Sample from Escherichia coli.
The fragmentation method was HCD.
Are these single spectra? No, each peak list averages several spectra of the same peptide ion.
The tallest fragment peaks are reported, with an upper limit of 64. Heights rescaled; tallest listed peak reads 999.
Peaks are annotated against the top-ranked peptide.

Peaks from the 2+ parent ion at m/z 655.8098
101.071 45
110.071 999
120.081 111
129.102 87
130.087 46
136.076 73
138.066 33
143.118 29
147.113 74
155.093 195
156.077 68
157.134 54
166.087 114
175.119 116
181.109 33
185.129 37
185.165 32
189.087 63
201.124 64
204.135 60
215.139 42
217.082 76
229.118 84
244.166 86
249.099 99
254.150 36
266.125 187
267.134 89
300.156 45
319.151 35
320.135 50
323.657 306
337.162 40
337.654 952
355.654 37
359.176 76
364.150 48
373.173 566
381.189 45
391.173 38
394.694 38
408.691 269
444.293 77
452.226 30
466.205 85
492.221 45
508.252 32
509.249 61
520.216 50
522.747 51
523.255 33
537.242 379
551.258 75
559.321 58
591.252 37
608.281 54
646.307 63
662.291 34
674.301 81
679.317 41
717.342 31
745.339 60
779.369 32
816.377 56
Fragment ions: imm. Q = 101.071, imm. H = 110.071, imm. F = 120.081, int AI-CO = 157.134, y_1 = 166.087, int AI = 185.129, int DT-CO = 189.087, int ID-CO = 201.124, int DT = 217.082, int ID = 229.118, b_2-NH3 = 249.099, b_2 = 266.125, y_2 = 267.134, int AID = 300.156, b_3-H2O = 319.151, b_3-NH3 = 320.135, b_3 = 337.162, b_6++ = 337.654, y_3-H2O = 364.150, b_7++ = 373.173, b_8++ = 408.691, b_4 = 466.205, a_5 = 509.249, b_5-NH3 = 520.216, b_10++ = 522.747, y_10++ = 523.255, b_5 = 537.242, a_6 = 646.307, b_6 = 674.301, a_7 = 717.342, b_7 = 745.339, b_8 = 816.377
Best candidate: HQAEAHAAIDTF
Match probability: 99%
Modifications: none | Chemical formula: C57H83N17O19 | Backbone bonds with an ion: 9 of 11 | From protein: Transcription termination/antitermination protein NusA (nusA, P0AFF6) | Position in protein: 348-359 | Organism: Escherichia coli | Residues whose order the peaks leave open: H1-Q2, I9-D10